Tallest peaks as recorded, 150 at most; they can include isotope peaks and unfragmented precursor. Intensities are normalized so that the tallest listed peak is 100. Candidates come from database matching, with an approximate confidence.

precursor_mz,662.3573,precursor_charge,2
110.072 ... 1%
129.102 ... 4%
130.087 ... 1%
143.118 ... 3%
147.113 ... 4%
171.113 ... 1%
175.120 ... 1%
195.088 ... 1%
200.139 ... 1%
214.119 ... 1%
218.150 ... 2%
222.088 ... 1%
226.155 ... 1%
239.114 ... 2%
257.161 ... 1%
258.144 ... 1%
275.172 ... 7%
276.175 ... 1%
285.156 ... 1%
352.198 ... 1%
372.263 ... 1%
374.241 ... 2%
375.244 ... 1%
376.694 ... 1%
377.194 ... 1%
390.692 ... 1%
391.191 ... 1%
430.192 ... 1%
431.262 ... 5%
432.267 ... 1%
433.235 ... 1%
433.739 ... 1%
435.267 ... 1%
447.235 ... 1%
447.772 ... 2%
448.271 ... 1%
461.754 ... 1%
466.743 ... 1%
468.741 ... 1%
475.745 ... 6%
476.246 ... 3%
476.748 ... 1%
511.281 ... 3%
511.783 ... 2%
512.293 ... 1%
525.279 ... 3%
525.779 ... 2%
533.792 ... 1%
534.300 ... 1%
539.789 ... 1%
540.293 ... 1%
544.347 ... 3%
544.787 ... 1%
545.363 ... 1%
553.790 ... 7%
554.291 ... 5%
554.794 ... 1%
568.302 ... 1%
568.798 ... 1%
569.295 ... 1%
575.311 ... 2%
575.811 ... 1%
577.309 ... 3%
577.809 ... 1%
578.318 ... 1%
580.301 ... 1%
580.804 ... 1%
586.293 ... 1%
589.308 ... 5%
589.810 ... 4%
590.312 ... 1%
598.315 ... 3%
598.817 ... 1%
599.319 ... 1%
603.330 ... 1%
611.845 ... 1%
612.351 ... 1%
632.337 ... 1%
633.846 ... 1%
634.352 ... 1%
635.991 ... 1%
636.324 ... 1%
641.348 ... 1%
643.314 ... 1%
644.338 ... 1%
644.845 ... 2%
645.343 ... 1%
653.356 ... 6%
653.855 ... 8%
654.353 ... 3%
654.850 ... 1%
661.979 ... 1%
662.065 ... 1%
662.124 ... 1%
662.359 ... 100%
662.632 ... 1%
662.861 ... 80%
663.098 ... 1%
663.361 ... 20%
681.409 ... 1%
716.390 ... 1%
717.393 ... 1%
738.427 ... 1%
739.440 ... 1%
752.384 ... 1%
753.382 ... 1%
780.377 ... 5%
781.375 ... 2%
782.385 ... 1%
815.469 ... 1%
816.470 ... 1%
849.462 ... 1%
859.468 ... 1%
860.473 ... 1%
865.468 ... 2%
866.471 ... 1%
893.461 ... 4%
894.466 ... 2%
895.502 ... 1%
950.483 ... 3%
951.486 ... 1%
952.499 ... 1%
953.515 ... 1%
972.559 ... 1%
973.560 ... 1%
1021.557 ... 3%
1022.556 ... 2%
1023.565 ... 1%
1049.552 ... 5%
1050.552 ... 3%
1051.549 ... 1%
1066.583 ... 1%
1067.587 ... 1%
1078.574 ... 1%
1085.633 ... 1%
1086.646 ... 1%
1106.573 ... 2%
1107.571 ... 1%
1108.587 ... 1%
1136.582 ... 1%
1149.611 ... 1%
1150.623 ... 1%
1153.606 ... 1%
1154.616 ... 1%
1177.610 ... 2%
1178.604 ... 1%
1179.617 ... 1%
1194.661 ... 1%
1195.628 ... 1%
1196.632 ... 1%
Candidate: GLSGDRGHLGVGAK
ID confidence: 90%
Modifications: none
Chemical formula: C55H94N20O18
Calculated monoisotopic mass: 1322.7055 Da
Error: -4.1 ppm
Bonds covered: 12 of 13
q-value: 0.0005
Precursor neutral mass: 1322.700 Da
Assignments: precursor(2+) 662.359; precursor(2+) 13C 662.861; precursor(2+) 13C2 663.361; precursor-NH3(2+) 653.855; y(3) 275.172; b(12)(2+) 553.790; precursor-H2O(2+) 653.356; b(10)(2+) 475.745; b(13)(2+) 589.308; y(5) 431.262; b(11) 1049.552; b(8) 780.377; b(12)(2+) 13C 554.291; b(9) 893.461; y(1)-H2O 129.102; b(13)(2+) 13C 589.810; y(1) 147.113; a(11) 1021.557; b(11) 13C 1050.552; precursor-NH3(2+) 13C 654.353; a(2) 143.118; b(10)(2+) 13C 476.246; y(6) 544.347; b(11)(2+) 525.279; b(10) 950.483; y(12)(2+) 577.309; b(9) 13C 894.466; y(9)(2+) 447.772; y(4) 374.241; a(9) 865.468; y(2) 218.150; b(13) 1177.610; a(11) 13C 1022.556; b(11)(2+) 13C 525.779; b(8) 13C 781.375; b(12) 1106.573; y(12)(2+) 13C 577.809; b(9)(2+) 447.235; y(1)-NH3 130.087; b(8)(2+) 390.692; b(13) 13C 1178.604; y(12) 1153.606; y(9)(2+) 13C 448.271; b(10) 13C 951.486; y(5) 13C 432.267; b(2) 171.113; b(12) 13C 1107.571; a(13) 1149.611; y(12)-NH3(2+) 568.798; b(12)(2+) 13C2 554.794; a(8) 752.384; y(12) 13C 1154.616; b(13)(2+) 13C2 590.312; a(9) 13C 866.471; y(8) 738.427; y(3) 13C 276.175; b(6) 586.293; imm. H 110.072; b(8)(2+) 13C 391.191; b(7) 643.314; b(11) 13C2 1051.549; y(12)-NH3 1136.582; precursor-NH3(2+) 13C2 654.850; y(11)(2+) 533.792; y(12)-NH3(2+) 13C 569.295; y(11) 1066.583; b(10)(2+) 13C2 476.748; a(13) 13C 1150.623; internal GVGA 285.156; y(3)-H2O 257.161; y(7) 681.409; b(13)-H2O(2+) 580.301; y(2)-H2O 200.139; b(12)-H2O(2+) 544.787; y(11) 13C 1067.587; y(13)(2+) 13C 634.352; b(3) 258.144; y(13)(2+) 633.846; internal GH 195.088; y(12)-H2O(2+) 568.302; b(13)-H2O(2+) 13C 580.804; b(5) 430.192; b(10)-H2O(2+) 466.743; a(8) 13C 753.382; y(4) 13C 375.244; a(12) 1078.574; b(8) 13C2 782.385; a(11) 13C2 1023.565; internal GVG 214.119; b(13) 13C2 1179.617

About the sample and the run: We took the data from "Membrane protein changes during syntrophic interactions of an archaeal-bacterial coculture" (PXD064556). Species in the dataset: Nitratidesulfovibrio vulgaris str. Hildenborough and Methanococcus maripaludis S2. Sample details: treatment: monoculture; material: whole cells; medium: CCMA medium, anaerobic, 37 °C; time: stationary phase. Protease used: trypsin. Acquisition details: instrument Orbitrap Exploris 480, fragmentation HCD.